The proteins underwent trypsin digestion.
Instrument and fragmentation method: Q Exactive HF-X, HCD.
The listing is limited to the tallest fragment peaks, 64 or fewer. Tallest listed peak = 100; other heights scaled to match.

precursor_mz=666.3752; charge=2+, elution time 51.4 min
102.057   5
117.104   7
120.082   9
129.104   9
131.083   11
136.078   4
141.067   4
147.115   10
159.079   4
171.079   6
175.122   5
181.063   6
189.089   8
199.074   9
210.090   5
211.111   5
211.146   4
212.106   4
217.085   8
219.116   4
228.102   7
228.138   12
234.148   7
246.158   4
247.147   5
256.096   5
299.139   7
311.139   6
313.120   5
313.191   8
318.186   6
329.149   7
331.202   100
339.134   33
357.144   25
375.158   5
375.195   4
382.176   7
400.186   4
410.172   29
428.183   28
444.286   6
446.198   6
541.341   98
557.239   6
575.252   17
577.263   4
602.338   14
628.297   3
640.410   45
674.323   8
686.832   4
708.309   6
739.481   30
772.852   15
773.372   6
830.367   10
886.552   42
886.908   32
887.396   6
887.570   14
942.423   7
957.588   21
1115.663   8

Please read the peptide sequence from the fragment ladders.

With m/z 666.3752 and charge 2+, the precursor has a neutral mass of 1330.736 Da.

Start at 19.018 (water plus a proton) and follow the y series from the C-terminus:
y1 147.115: +128.097 = K
y2 234.148: +87.033 = S
y3 331.202: +97.054 = P
y4 444.286: +113.084 = L/I
y5 541.341: +97.055 = P
y6 640.410: +99.069 = V
y7 739.481: +99.071 = V
y8 886.552: +147.071 = F
y9 957.588: +71.036 = A
y11 1115.663: +158.075 = a gap that could be A + S, or G + T
Spacing between the final y ion and MH+: 216.08 = a gap that could be C + L/I, or D + T, or E + S

From a start of one proton (1.007), the b ions read from the N-terminal end:
b2 217.085: +216.078 = a gap that could be C + L/I, or D + T, or E + S
b4 375.158: +158.073 = a gap that could be A + S, or G + T
b5 446.198: +71.040 = A

That gives <gap 216.078><gap 158.073>AFVVPLPSK; these steps do not settle the rest. L is written for L/I.

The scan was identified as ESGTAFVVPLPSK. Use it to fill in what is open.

Gap 216.078 -> ES (216.075)
Gap 158.073 -> GT (158.069)
The whole peptide comes to 1330.713 Da, against 1330.736 measured.

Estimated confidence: 0.99
Assigned peaks: 102.06 (a1); 120.08 (F immonium); 129.10 (y1-H2O); 131.08 (int. GT-CO); 141.07 (int. GT-H2O); 147.12 (y1); 159.08 (int. GT); 189.09 (a2); 199.07 (b2-H2O); 211.15 (int. PL); 217.09 (b2); 219.12 (int. AF); 234.15 (y2); 247.15 (int. FV); 256.10 (b3-H2O); 313.19 (y3-H2O); 318.19 (int. AFV); 331.20 (y3); 357.14 (b4-H2O); 375.16 (b4); 428.18 (b5-H2O); 444.29 (y4); 446.20 (b5); 541.34 (y5); 575.25 (b6-H2O); 640.41 (y6); 674.32 (b7-H2O); 739.48 (y7); 886.55 (y8); 957.59 (y9); 1115.66 (y11)